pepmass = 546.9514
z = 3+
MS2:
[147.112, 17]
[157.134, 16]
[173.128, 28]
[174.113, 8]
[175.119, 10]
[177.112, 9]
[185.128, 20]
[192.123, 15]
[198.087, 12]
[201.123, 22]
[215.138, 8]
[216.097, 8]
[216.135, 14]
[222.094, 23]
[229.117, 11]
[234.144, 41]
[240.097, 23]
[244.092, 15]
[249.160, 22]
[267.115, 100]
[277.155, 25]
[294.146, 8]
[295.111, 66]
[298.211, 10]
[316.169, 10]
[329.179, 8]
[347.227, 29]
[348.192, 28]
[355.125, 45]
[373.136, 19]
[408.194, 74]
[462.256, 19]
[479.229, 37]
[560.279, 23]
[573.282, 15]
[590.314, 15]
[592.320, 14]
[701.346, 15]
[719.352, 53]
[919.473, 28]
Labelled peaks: y(1)+ (147.112) | int. LA-CO (157.134) | int. SL-CO (173.128) | int. LA (185.128) | int. QS-H2O (198.087) | int. SL (201.123) | int. QS (216.097) | y(2)-H2O+ (216.135) | int. DL (229.117) | y(2)+ (234.144) | int. QD (244.092) | int. YL-CO (249.160) | a(2)+ (267.115) | int. YL (277.155) | b(2)+ (295.111) | int. LAL (298.211) | int. LQS (329.179) | y(3)+ (347.227) | int. YLA (348.192) | int. EQD-H2O (355.125) | int. EQD (373.136) | b(3)+ (408.194) | y(4)+ (462.256) | b(4)+ (479.229) | y(5)-NH3+ (573.282) | y(5)+ (590.314) | b(5)+ (592.320) | y(6)-H2O+ (701.346) | y(6)+ (719.352) | y(8)+ (919.473)
Possible identities:
* MYLALQSLEQDLSK (prob. 99%)
Modifications: none; Chemical formula: C72H119N17O24S; Precursor mass error: -0.7 ppm; Share of listed intensity explained: 86%; Protein: Mediator of RNA polymerase II transcription subunit 1 (MED1, Q15648); Position in protein: 173-186; Species: Homo sapiens

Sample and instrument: The sample was sourced from Homo sapiens. The sample: material: cells; extract: streptavidin pull-down of biotinylated proteins. Proteolysis was carried out with trypsin. The mass spectrometer was Q Exactive HF. Multiply charged fragments may be listed at their singly charged m/z, since the data were charge-deconvoluted.